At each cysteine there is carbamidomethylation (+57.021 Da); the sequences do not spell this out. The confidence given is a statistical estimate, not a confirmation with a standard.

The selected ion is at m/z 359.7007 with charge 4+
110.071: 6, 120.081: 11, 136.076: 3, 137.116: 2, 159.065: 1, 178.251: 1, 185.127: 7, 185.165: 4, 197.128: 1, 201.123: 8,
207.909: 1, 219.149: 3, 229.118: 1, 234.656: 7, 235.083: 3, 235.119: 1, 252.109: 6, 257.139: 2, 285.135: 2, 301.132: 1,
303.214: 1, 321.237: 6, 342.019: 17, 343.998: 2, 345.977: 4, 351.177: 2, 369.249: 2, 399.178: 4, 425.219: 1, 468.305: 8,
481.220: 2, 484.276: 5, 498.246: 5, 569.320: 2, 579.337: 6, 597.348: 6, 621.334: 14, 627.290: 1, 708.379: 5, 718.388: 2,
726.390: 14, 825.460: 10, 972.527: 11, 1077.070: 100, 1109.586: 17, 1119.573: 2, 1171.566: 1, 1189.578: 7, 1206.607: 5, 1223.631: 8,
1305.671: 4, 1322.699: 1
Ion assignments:
mz,ion
110.071,imm H
120.081,imm F
185.127,y1
185.165,a2
234.656,y3^2
321.237,y2
351.177,VNH internal
399.178,NHF internal
468.305,y3
498.246,VNHF internal
579.337,y4-H2O
597.348,y4
708.379,y5-H2O
726.390,y5
825.460,y6
972.527,y7
1109.586,y8
1206.607,y9-NH3
1223.631,y9
1305.671,y10-NH3
1322.699,y10
Assignment: LVNHFVEEFK[Label:13C(6)15N(2)]R[Label:13C(6)15N(4)]
ID confidence: 99%
Alternatives: none close
Modified residues: a heavy SILAC label on K10 and a heavy SILAC label on R11; Formula: C54[13C]12H100N12[15N]6O17; Error: -0.1 ppm; Intensity explained: 43%; Order taken from the database: none

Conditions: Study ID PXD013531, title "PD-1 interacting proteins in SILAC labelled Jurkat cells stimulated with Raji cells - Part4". Species sampled: Homo sapiens. Jurkat-PD-1-OST cells mixed with SILAC heavy (Lys8/Arg10) Raji cells plus SEE, lysed in n-dodecyl-β-maltoside, Strep-Tactin affinity purification, trypsin digestion; Orbitrap Fusion Lumos HCD data-dependent acquisition. Cleavage enzyme: trypsin. Instrument for these spectra: Orbitrap Fusion Lumos. The peak lists were processed by MaxQuant, which moves fragments of known charge to their 1+ m/z.